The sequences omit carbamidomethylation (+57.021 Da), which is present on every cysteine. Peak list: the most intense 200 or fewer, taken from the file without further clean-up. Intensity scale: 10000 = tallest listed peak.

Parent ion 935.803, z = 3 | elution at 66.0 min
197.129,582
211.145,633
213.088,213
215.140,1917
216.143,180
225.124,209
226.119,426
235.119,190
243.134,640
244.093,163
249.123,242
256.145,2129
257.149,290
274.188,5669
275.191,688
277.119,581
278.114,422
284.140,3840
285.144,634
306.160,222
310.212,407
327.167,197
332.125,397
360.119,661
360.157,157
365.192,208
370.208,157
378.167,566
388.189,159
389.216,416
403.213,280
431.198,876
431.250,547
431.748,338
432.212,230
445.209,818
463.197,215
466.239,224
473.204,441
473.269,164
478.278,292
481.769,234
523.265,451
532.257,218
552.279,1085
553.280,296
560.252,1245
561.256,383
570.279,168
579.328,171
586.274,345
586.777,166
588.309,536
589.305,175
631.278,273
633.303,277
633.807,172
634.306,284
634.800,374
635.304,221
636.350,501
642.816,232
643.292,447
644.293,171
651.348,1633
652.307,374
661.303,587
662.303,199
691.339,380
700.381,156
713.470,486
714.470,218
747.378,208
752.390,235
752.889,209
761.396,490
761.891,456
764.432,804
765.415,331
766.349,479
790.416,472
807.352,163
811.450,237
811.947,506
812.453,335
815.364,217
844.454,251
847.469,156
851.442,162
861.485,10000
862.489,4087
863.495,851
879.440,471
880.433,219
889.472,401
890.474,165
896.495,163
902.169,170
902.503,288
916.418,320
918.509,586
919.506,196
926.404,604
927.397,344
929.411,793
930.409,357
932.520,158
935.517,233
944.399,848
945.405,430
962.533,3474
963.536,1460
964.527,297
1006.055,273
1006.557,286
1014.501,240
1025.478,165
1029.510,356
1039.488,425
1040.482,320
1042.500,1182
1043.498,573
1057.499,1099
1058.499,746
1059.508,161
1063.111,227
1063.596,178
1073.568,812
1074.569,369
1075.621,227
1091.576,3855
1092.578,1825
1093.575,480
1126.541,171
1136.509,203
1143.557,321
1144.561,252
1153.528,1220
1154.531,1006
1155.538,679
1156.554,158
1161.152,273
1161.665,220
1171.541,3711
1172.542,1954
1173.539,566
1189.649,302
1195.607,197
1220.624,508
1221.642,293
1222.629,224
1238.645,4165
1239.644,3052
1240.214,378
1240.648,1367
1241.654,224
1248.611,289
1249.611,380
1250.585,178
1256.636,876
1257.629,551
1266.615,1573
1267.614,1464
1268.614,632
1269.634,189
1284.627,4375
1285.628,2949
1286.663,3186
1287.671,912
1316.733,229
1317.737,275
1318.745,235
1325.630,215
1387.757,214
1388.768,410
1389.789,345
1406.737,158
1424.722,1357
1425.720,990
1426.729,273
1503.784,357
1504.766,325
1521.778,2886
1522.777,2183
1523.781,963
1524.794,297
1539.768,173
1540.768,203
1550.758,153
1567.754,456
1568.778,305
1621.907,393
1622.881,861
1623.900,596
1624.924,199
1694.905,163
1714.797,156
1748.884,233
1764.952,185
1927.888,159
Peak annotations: 274.188 is y2 | 389.216 is y3 | 552.279 is y4 | 651.348 is y5 | 764.432 is y6 | 861.485 is y7 | 431.250 is y7++ | 962.533 is y8 | 481.769 is y8++ | 1091.576 is y9 | 1238.645 is y10 | 1424.722 is y11 | 1521.778 is y12 | 761.396 is y12++ | 243.134 is b2 | 807.352 is b7 | 1057.499 is b9 | 1171.541 is b10 | 586.274 is b10++ | 1284.627 is b11 | 642.816 is b11++ | 691.339 is b12++ | 1567.754 is b13 | 1266.615 is b21++ | 844.454 is y7-NH3 | 1073.568 is y9-H2O | 1220.624 is y10-H2O | 752.390 is y12-H2O++ | 225.124 is b2-H2O | 388.189 is b3-H2O | 631.278 is b5-H2O | 926.404 is b8-H2O | 1039.488 is b9-H2O | 1153.528 is b10-H2O | 634.306 is b11-NH3++ | 1927.888 is b16-NH3 | 215.140 is a2 | 1256.636 is a11 | 1539.768 is a13 | 211.145 is internal IP | 244.093 is internal NE | 249.123 is internal FE-CO | 256.145 is internal PW-CO | 277.119 is internal FE | 278.114 is internal YN | 284.140 is internal PW | 310.212 is internal PIV | 360.157 is internal FET-H2O | 365.192 is internal HIN | 378.167 is internal FET | 463.197 is internal WFE | 466.239 is internal THIN | 478.278 is internal HINI | 560.252 is internal PWFE | 661.303 is internal PWFET | 216.143 is a2 isotope | 257.149 is internal PW-CO isotope | 275.191 is y2 isotope | 285.144 is internal PW isotope | 431.748 is y7++ isotope | 553.280 is y4 isotope | 561.256 is internal PWFE isotope | 586.777 is b10++ isotope | 662.303 is internal PWFET isotope | 752.889 is y12-H2O++ isotope | 761.891 is y12++ isotope | 862.489 is y7 isotope | 863.495 is y7 2nd isotope | 963.536 is y8 isotope | 1040.482 is b9-H2O isotope | 1058.499 is b9 isotope | 1059.508 is b9 2nd isotope | 1074.569 is y9-H2O isotope | 1092.578 is y9 isotope | 1093.575 is y9 2nd isotope | 1154.531 is b10-H2O isotope | 1155.538 is b10-H2O 2nd isotope | 1172.542 is b10 isotope | 1173.539 is b10 2nd isotope | 1239.644 is y10 isotope | 1240.648 is y10 2nd isotope | 1241.654 is y10 3rd isotope | 1257.629 is a11 isotope | 1285.628 is b11 isotope | 1425.720 is y11 isotope | 1426.729 is y11 2nd isotope | 1522.777 is y12 isotope | 1523.781 is y12 2nd isotope | 1524.794 is y12 3rd isotope | 1540.768 is a13 isotope
Peptide matches:
- EIYNEGTHINIPWFETPIVYDVR (0.99)
Formula: C131H189N31O38
Theoretical neutral mass: 2804.3810 Da
Backbone bonds with an ion: 15 of 22
From protein: Prohibitin (FUG_LOCUS257758, A0A2H3FTM4)
Protein's organism: Gibberella zeae
Precursor neutral mass: 2804.387 Da

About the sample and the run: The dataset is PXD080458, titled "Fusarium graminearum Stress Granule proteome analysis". Sampled organism(s): Fusarium graminearum. Experimental condition: extract: stress granule-enriched fraction. Cleaved with trypsin. Instrument used: Q Exactive.